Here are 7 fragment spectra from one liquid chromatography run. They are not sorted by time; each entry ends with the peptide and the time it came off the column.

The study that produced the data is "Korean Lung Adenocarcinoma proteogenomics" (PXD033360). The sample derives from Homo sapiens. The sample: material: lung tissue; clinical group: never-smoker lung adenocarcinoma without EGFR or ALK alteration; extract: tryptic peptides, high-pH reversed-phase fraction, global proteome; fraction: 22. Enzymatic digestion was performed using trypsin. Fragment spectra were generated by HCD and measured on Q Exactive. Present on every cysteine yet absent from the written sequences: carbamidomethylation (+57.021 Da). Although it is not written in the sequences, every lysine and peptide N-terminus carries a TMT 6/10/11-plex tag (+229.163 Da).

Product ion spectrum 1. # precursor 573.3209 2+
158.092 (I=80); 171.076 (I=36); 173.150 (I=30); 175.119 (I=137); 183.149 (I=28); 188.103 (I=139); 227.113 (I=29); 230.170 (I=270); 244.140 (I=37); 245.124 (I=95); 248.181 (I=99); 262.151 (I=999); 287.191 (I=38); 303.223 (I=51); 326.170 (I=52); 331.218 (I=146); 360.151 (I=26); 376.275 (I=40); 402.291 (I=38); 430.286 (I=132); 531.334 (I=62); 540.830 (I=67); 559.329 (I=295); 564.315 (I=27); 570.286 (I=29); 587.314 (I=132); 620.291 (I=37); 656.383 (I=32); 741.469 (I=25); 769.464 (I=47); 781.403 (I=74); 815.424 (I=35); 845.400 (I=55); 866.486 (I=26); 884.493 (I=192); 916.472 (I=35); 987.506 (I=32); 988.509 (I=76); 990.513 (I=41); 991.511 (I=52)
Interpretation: TVEPLDSR (confidence 99%)
What each peak is:
158.092 (I=80) (y1-NH3); 171.076 (I=36) (none); 173.150 (I=30) (none); 175.119 (I=137) (y1); 183.149 (I=28) (none); 188.103 (I=139) (none); 227.113 (I=29) (none); 230.170 (I=270) (cleaved tag); 244.140 (I=37) (y2-H2O); 245.124 (I=95) (y2-NH3); 248.181 (I=99) (none); 262.151 (I=999) (y2); 287.191 (I=38) (none); 303.223 (I=51) (a1); 326.170 (I=52) (int VEP); 331.218 (I=146) (b1); 360.151 (I=26) (y3-NH3); 376.275 (I=40) (none); 402.291 (I=38) (a2); 430.286 (I=132) (b2); 531.334 (I=62) (a3); 540.830 (I=67) (none); 559.329 (I=295) (b3); 564.315 (I=27) (precursor-H2O++); 570.286 (I=29) (y5-NH3); 587.314 (I=132) (y5); 620.291 (I=37) (none); 656.383 (I=32) (b4); 741.469 (I=25) (a5); 769.464 (I=47) (b5); 781.403 (I=74) (none); 815.424 (I=35) (y7); 845.400 (I=55) (none); 866.486 (I=26) (b6-H2O); 884.493 (I=192) (b6); 916.472 (I=35) (none); 987.506 (I=32) (none); 988.509 (I=76) (none); 990.513 (I=41) (none); 991.511 (I=52) (none)
Retention time: 103.6 min

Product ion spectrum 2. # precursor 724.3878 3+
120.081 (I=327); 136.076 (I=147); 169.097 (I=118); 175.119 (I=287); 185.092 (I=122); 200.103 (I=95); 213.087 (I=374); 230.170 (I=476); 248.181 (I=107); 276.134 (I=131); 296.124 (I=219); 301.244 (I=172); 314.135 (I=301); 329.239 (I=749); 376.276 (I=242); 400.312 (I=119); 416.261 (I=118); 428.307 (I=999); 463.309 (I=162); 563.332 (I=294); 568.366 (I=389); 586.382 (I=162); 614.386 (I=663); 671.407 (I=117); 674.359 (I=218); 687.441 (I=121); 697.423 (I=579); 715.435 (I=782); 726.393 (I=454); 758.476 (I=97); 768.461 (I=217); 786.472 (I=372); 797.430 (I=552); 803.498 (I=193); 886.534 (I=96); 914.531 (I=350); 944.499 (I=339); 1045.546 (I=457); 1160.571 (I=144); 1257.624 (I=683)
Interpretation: VVWTAQPDTFAYFQLR (confidence 99%)
What each peak is:
120.081 (I=327) (Imm-F); 136.076 (I=147) (Imm-Y); 169.097 (I=118) (none); 175.119 (I=287) (y1); 185.092 (I=122) (int PD-CO); 200.103 (I=95) (int AQ); 213.087 (I=374) (int PD); 230.170 (I=476) (cleaved tag); 248.181 (I=107) (none); 276.134 (I=131) (int FQ); 296.124 (I=219) (int PDT-H2O); 301.244 (I=172) (a1); 314.135 (I=301) (int PDT); 329.239 (I=749) (b1); 376.276 (I=242) (none); 400.312 (I=119) (a2); 416.261 (I=118) (y3); 428.307 (I=999) (b2); 463.309 (I=162) (none); 563.332 (I=294) (y4); 568.366 (I=389) (none); 586.382 (I=162) (none); 614.386 (I=663) (b3); 671.407 (I=117) (none); 674.359 (I=218) (none); 687.441 (I=121) (a4); 697.423 (I=579) (b4-H2O); 715.435 (I=782) (b4); 726.393 (I=454) (y5); 758.476 (I=97) (a5); 768.461 (I=217) (b5-H2O); 786.472 (I=372) (b5); 797.430 (I=552) (y6); 803.498 (I=193) (none); 886.534 (I=96) (a6); 914.531 (I=350) (b6); 944.499 (I=339) (y7); 1045.546 (I=457) (y8); 1160.571 (I=144) (y9); 1257.624 (I=683) (y10)
Retention time: 174.5 min

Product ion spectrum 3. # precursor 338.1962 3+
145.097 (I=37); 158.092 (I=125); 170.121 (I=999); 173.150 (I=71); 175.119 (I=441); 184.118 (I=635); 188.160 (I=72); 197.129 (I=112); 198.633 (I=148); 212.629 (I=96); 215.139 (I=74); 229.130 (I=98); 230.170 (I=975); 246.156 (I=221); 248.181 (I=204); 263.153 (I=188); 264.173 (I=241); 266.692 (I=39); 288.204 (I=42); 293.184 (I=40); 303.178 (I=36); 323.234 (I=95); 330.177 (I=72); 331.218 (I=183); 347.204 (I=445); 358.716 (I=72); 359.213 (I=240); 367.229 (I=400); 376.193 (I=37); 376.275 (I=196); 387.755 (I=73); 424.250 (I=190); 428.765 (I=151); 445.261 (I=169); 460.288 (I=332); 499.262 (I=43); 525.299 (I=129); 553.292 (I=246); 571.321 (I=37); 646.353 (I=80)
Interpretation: HGELTAR (confidence 99%)
What each peak is:
145.097 (I=37) (none); 158.092 (I=125) (y1-NH3); 170.121 (I=999) (none); 173.150 (I=71) (none); 175.119 (I=441) (y1); 184.118 (I=635) (b1++); 188.160 (I=72) (none); 197.129 (I=112) (int LT-H2O); 198.633 (I=148) (none); 212.629 (I=96) (b2++); 215.139 (I=74) (int LT); 229.130 (I=98) (y2-NH3); 230.170 (I=975) (cleaved tag); 246.156 (I=221) (y2); 248.181 (I=204) (none); 263.153 (I=188) (none); 264.173 (I=241) (none); 266.692 (I=39) (none); 288.204 (I=42) (none); 293.184 (I=40) (none); 303.178 (I=36) (none); 323.234 (I=95) (none); 330.177 (I=72) (y3-NH3); 331.218 (I=183) (none); 347.204 (I=445) (y3); 358.716 (I=72) (none); 359.213 (I=240) (none); 367.229 (I=400) (b1); 376.193 (I=37) (none); 376.275 (I=196) (none); 387.755 (I=73) (none); 424.250 (I=190) (b2); 428.765 (I=151) (none); 445.261 (I=169) (none); 460.288 (I=332) (y4); 499.262 (I=43) (none); 525.299 (I=129) (a3); 553.292 (I=246) (b3); 571.321 (I=37) (y5-H2O); 646.353 (I=80) (y6)
Retention time: 64.8 min

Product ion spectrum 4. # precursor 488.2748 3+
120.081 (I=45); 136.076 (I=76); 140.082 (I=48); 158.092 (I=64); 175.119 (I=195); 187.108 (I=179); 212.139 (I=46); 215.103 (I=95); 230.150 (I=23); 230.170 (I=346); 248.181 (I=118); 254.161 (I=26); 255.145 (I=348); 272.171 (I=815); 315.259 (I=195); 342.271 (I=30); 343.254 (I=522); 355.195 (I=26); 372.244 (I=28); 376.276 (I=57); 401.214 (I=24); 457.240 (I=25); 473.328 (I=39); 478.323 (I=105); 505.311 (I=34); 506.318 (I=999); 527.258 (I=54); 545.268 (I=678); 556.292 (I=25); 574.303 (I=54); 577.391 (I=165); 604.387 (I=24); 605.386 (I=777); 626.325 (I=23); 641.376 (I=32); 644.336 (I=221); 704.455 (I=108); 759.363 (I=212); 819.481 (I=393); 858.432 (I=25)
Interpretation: IYVVDVGSEPR (confidence 99%)
What each peak is:
120.081 (I=45) (none); 136.076 (I=76) (Imm-Y); 140.082 (I=48) (none); 158.092 (I=64) (y1-NH3); 175.119 (I=195) (y1); 187.108 (I=179) (int VD-CO); 212.139 (I=46) (none); 215.103 (I=95) (int VD); 230.150 (I=23) (none); 230.170 (I=346) (cleaved tag); 248.181 (I=118) (none); 254.161 (I=26) (y2-H2O); 255.145 (I=348) (y2-NH3); 272.171 (I=815) (y2); 315.259 (I=195) (a1); 342.271 (I=30) (none); 343.254 (I=522) (b1); 355.195 (I=26) (none); 372.244 (I=28) (none); 376.276 (I=57) (none); 401.214 (I=24) (y3); 457.240 (I=25) (none); 473.328 (I=39) (none); 478.323 (I=105) (a2); 505.311 (I=34) (none); 506.318 (I=999) (b2); 527.258 (I=54) (y5-H2O); 545.268 (I=678) (y5); 556.292 (I=25) (none); 574.303 (I=54) (none); 577.391 (I=165) (a3); 604.387 (I=24) (none); 605.386 (I=777) (b3); 626.325 (I=23) (y6-H2O); 641.376 (I=32) (none); 644.336 (I=221) (y6); 704.455 (I=108) (b4); 759.363 (I=212) (y7); 819.481 (I=393) (b5); 858.432 (I=25) (y8)
Retention time: 144.5 min

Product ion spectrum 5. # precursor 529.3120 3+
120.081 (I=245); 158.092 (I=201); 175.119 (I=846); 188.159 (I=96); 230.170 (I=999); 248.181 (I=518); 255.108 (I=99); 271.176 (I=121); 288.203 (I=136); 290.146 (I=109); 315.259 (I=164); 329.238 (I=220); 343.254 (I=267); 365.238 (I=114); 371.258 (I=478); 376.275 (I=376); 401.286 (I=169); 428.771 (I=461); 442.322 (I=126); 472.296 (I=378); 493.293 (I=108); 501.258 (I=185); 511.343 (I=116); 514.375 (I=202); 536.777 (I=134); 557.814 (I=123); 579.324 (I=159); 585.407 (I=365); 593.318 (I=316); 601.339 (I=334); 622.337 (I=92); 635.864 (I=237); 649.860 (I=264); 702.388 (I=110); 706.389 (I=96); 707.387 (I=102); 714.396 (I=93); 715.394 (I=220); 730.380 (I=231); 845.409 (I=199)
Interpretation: IEEEDRALLLR (confidence 90%)
What each peak is:
120.081 (I=245) (none); 158.092 (I=201) (y1-NH3); 175.119 (I=846) (y1); 188.159 (I=96) (none); 230.170 (I=999) (cleaved tag); 248.181 (I=518) (none); 255.108 (I=99) (none); 271.176 (I=121) (y2-NH3); 288.203 (I=136) (y2); 290.146 (I=109) (none); 315.259 (I=164) (a1); 329.238 (I=220) (none); 343.254 (I=267) (b1); 365.238 (I=114) (none); 371.258 (I=478) (y6++); 376.275 (I=376) (none); 401.286 (I=169) (y3); 428.771 (I=461) (y7++); 442.322 (I=126) (none); 472.296 (I=378) (b2); 493.293 (I=108) (y8++); 501.258 (I=185) (b6++); 511.343 (I=116) (none); 514.375 (I=202) (y4); 536.777 (I=134) (b7++); 557.814 (I=123) (y9++); 579.324 (I=159) (none); 585.407 (I=365) (y5); 593.318 (I=316) (b8++); 601.339 (I=334) (b3); 622.337 (I=92) (y10++); 635.864 (I=237) (none); 649.860 (I=264) (b9++); 702.388 (I=110) (a4); 706.389 (I=96) (none); 707.387 (I=102) (none); 714.396 (I=93) (none); 715.394 (I=220) (none); 730.380 (I=231) (b4); 845.409 (I=199) (b5)
Retention time: 133.8 min

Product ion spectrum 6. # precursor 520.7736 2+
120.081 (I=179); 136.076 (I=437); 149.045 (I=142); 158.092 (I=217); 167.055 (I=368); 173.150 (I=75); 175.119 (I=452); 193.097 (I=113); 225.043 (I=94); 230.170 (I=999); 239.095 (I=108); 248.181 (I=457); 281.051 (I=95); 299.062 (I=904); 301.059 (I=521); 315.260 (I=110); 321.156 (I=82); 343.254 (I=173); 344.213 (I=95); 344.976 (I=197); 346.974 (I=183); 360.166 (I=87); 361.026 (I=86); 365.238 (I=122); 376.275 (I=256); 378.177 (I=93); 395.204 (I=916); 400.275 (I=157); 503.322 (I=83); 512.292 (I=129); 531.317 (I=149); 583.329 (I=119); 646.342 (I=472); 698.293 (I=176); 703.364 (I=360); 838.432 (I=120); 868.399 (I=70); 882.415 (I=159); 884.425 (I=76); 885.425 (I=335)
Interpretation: LGMDGYR (confidence 99%)
What each peak is:
120.081 (I=179) (none); 136.076 (I=437) (Imm-Y); 149.045 (I=142) (none); 158.092 (I=217) (y1-NH3); 167.055 (I=368) (none); 173.150 (I=75) (none); 175.119 (I=452) (y1); 193.097 (I=113) (none); 225.043 (I=94) (none); 230.170 (I=999) (cleaved tag); 239.095 (I=108) (none); 248.181 (I=457) (none); 281.051 (I=95) (none); 299.062 (I=904) (none); 301.059 (I=521) (none); 315.260 (I=110) (a1); 321.156 (I=82) (y2-NH3); 343.254 (I=173) (b1); 344.213 (I=95) (none); 344.976 (I=197) (none); 346.974 (I=183) (none); 360.166 (I=87) (none); 361.026 (I=86) (none); 365.238 (I=122) (none); 376.275 (I=256) (none); 378.177 (I=93) (y3-NH3); 395.204 (I=916) (y3); 400.275 (I=157) (b2); 503.322 (I=83) (a3); 512.292 (I=129) (none); 531.317 (I=149) (b3); 583.329 (I=119) (none); 646.342 (I=472) (b4); 698.293 (I=176) (y6); 703.364 (I=360) (b5); 838.432 (I=120) (none); 868.399 (I=70) (none); 882.415 (I=159) (none); 884.425 (I=76) (none); 885.425 (I=335) (none)
Retention time: 117.5 min

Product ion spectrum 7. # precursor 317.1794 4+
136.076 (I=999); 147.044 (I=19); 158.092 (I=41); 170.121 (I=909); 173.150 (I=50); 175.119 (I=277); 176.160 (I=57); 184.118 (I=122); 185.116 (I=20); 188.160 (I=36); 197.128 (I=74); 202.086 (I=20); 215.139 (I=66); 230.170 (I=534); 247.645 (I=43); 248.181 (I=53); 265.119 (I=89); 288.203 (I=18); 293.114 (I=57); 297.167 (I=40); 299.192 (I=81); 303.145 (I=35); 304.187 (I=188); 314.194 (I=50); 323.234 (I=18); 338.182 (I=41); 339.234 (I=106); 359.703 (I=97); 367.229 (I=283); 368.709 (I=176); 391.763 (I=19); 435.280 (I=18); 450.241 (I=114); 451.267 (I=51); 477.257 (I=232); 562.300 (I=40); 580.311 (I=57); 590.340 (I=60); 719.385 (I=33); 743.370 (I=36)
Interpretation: HYELYRR (confidence 99%)
What each peak is:
136.076 (I=999) (Imm-Y); 147.044 (I=19) (none); 158.092 (I=41) (y1-NH3); 170.121 (I=909) (none); 173.150 (I=50) (none); 175.119 (I=277) (y1); 176.160 (I=57) (none); 184.118 (I=122) (b1++); 185.116 (I=20) (none); 188.160 (I=36) (none); 197.128 (I=74) (none); 202.086 (I=20) (none); 215.139 (I=66) (none); 230.170 (I=534) (cleaved tag); 247.645 (I=43) (y3++); 248.181 (I=53) (none); 265.119 (I=89) (int YE-CO); 288.203 (I=18) (none); 293.114 (I=57) (int YE); 297.167 (I=40) (none); 299.192 (I=81) (none); 303.145 (I=35) (none); 304.187 (I=188) (y4++); 314.194 (I=50) (y2-NH3); 323.234 (I=18) (none); 338.182 (I=41) (none); 339.234 (I=106) (a1); 359.703 (I=97) (y5-H2O++); 367.229 (I=283) (b1); 368.709 (I=176) (y5++); 391.763 (I=19) (none); 435.280 (I=18) (none); 450.241 (I=114) (y6++); 451.267 (I=51) (none); 477.257 (I=232) (y3-NH3); 562.300 (I=40) (int ELYR); 580.311 (I=57) (none); 590.340 (I=60) (y4-NH3); 719.385 (I=33) (y5-NH3); 743.370 (I=36) (none)
Retention time: 81.8 min